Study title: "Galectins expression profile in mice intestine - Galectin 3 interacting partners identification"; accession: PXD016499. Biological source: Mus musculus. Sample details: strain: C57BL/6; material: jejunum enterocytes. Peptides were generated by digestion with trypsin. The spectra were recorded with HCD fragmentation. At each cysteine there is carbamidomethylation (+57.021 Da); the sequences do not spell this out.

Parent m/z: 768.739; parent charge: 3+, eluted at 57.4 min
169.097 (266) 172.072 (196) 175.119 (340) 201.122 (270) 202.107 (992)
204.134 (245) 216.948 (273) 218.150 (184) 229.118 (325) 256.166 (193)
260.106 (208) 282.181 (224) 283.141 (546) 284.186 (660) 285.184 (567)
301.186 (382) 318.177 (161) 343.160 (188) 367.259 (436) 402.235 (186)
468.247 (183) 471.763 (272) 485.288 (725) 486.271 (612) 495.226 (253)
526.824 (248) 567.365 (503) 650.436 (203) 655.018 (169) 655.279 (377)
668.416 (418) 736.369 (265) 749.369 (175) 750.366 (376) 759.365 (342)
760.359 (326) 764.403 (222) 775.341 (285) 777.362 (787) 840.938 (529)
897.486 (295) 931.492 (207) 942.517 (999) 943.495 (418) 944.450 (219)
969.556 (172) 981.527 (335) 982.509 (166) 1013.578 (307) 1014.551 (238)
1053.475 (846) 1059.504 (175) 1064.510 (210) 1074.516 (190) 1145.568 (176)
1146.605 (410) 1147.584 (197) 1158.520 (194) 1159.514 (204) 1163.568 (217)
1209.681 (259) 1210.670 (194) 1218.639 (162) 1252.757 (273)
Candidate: IDNPAIADIYTEHAHQVVVAK, likely, 70%
Peak assignments:
201.122  a2
218.150  y2
229.118  b2
343.160  b3
486.271  y9-17(2+)
840.938  y15(2+)
897.486  y16(2+)
981.527  y18(2+)